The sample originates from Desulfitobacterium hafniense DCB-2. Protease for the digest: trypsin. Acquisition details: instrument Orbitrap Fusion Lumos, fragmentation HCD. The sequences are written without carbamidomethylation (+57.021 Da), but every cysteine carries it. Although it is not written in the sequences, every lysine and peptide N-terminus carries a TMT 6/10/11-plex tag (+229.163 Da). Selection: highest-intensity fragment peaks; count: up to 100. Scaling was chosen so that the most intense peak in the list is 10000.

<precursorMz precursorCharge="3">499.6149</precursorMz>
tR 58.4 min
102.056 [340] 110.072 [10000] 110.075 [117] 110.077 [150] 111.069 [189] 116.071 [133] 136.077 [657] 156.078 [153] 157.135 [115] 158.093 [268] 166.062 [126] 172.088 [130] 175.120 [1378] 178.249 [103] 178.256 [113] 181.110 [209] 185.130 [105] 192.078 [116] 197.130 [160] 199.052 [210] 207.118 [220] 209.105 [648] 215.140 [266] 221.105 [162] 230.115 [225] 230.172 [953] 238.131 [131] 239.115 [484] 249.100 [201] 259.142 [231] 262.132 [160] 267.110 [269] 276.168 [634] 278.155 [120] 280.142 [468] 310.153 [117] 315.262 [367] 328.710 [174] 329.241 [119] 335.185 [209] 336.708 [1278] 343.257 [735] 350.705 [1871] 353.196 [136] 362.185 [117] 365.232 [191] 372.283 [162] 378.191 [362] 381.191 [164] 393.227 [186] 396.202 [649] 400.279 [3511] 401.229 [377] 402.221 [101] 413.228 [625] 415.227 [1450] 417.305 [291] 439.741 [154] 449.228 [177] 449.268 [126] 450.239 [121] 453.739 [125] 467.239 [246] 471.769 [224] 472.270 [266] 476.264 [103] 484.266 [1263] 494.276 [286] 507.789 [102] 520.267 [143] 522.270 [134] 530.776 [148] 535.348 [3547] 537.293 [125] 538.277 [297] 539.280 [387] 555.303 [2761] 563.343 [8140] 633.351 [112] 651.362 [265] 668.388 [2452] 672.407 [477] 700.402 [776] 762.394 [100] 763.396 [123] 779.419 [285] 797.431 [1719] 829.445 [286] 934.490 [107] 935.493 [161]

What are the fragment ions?
175.120: y_1 | 276.168: y_2 | 413.228: y_3 | 207.118: y_3++ | 484.266: y_4 | 555.303: y_5 | 278.155: y_5++ | 668.388: y_6 | 797.431: y_7 | 934.490: y_8 | 343.257: b_1 | 400.279: b_2 | 563.343: b_3 | 700.402: b_4 | 350.705: b_4++ | 829.445: b_5 | 415.227: b_5++ | 471.769: b_6++ | 158.093: y_1-NH3 | 259.142: y_2-NH3 | 396.202: y_3-NH3 | 467.239: y_4-NH3 | 537.293: y_5-H2O | 538.277: y_5-NH3 | 651.362: y_6-NH3 | 779.419: y_7-H2O | 315.262: a_1 | 372.283: a_2 | 535.348: a_3 | 672.407: a_4 | 157.135: int. LA-CO | 181.110: int. AH-CO | 185.130: int. LA | 209.105: int. AH | 221.105: int. HT-H2O | 239.115: int. HT | 249.100: int. HE-H2O | 267.110: int. HE | 280.142: int. AAH | 310.153: int. AHT | 381.191: int. AAHT | 393.227: int. LAAH | 102.056: immonium E | 110.072: immonium H | 136.077: immonium Y | 230.172: tag ion | 472.270: b_6++ isotope

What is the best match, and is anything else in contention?
LGYHELAAHTR
Reliability: almost certain
Runners-up: none in contention

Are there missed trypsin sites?
Count: 0.